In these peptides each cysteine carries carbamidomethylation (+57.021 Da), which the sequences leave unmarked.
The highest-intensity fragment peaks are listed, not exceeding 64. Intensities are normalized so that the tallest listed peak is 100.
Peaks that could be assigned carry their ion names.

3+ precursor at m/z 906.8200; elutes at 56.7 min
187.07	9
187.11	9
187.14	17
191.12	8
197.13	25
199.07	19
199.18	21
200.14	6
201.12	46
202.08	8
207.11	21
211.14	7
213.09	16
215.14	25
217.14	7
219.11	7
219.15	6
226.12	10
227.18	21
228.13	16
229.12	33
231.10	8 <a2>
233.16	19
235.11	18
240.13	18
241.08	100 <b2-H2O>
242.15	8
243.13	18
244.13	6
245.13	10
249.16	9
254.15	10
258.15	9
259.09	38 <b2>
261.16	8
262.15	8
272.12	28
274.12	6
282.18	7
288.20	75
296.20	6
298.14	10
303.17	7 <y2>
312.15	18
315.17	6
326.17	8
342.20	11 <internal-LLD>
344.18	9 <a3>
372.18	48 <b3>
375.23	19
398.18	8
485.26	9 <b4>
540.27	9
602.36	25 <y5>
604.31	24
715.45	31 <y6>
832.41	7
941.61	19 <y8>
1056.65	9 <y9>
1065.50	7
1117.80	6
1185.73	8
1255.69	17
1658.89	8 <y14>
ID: [Acetyl]-SELLDLSFLSEEEKDLILSVLQR - good, 90%
Modifications: acetylation on the N-terminus
Molecular formula: C121H200N28O42
Theoretical neutral mass: 2717.4375 Da
Backbone bonds with an ion: 9 of 22
Source protein: Synaptotagmin-like protein 4 (SYTL4, Q96C24)
Residues: 2-24
Order not fixed by the main ion series: S1-E2, D5-L9, S10-K14, S19-L21, Q22-R23

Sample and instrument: Sample: Homo sapiens. Conditions of this sample: material: urinary exosomes. Peptides were generated by digestion with trypsin. Fragmentation was carried out by HCD.